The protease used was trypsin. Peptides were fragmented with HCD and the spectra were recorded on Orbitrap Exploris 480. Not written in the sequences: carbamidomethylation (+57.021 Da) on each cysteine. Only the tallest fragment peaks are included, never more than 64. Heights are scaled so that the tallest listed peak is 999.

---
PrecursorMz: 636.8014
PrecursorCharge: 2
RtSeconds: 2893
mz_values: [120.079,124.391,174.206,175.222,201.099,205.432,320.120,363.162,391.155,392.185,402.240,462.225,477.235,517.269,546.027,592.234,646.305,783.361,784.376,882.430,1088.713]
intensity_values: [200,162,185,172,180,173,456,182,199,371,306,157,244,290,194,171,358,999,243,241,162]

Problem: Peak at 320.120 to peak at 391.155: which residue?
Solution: A residue mass of 71.037, that of alanine (A), matches the observed gap of 71.035.

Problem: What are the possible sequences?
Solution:
1. FGDAVHEDVGAR: confident

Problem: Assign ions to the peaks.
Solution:
* 120.079 = immonium F
* 320.120 = b3
* 363.162 = a4
* 391.155 = b4
* 392.185 = y7++
* 402.240 = y4
* 477.235 = y9++
* 517.269 = y5
* 646.305 = y6
* 783.361 = y7
* 882.430 = y8

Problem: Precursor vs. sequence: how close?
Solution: From the calculated m/z, 636.8020, an error of -1.0 ppm follows.

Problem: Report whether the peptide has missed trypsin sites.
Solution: No missed sites.